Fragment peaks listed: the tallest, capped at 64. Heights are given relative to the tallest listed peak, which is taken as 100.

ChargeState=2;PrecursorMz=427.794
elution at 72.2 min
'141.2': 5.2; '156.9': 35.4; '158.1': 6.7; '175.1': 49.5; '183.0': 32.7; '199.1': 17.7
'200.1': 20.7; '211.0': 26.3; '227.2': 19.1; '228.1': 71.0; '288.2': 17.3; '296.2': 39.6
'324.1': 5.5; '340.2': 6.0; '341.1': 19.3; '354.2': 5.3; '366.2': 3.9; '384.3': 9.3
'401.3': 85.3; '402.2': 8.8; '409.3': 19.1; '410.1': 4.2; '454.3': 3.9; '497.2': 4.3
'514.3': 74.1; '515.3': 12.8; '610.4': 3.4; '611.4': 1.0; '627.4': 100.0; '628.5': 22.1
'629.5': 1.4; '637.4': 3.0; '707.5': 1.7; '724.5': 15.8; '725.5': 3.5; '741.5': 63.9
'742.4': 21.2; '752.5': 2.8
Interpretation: LNLLLLR
Est. probability: 0.98
Could also be: none
Modified residues: none | Chemical formula: C40H75N11O9 | Theoretical neutral mass: 853.5749 Da | Bond coverage: 6 of 6 | Observed mass: 853.573 Da | Stretches of unproven order: none
Peak assignments:
m/z 175.1: y(1)
m/z 200.1: a(2)
m/z 211.0: b(2)-NH3
m/z 228.1: b(2)
m/z 288.2: y(2)
m/z 324.1: b(3)-NH3
m/z 341.1: b(3)
m/z 384.3: y(3)-NH3
m/z 401.3: y(3)
m/z 402.2: y(3) isotope
m/z 454.3: b(4)
m/z 497.2: y(4)-NH3
m/z 514.3: y(4)
m/z 515.3: y(4) isotope
m/z 610.4: y(5)-NH3
m/z 611.4: y(5)-NH3 isotope
m/z 627.4: y(5)
m/z 628.5: y(5) isotope
m/z 724.5: y(6)-NH3
m/z 725.5: y(6)-NH3 isotope
m/z 741.5: y(6)
m/z 742.4: y(6) isotope

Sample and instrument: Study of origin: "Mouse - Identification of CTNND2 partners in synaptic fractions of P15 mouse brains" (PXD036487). organism=Mus musculus. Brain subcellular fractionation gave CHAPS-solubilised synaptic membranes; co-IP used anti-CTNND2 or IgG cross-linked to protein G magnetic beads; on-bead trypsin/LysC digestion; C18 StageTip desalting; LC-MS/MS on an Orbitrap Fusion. The sample: strain: Swiss; material: brain synaptic membrane fraction; time: postnatal day 15. The enzyme used for digestion was trypsin. These are HCD spectra acquired on Orbitrap Fusion. Expect fragment mass errors of up to 0.5 m/z.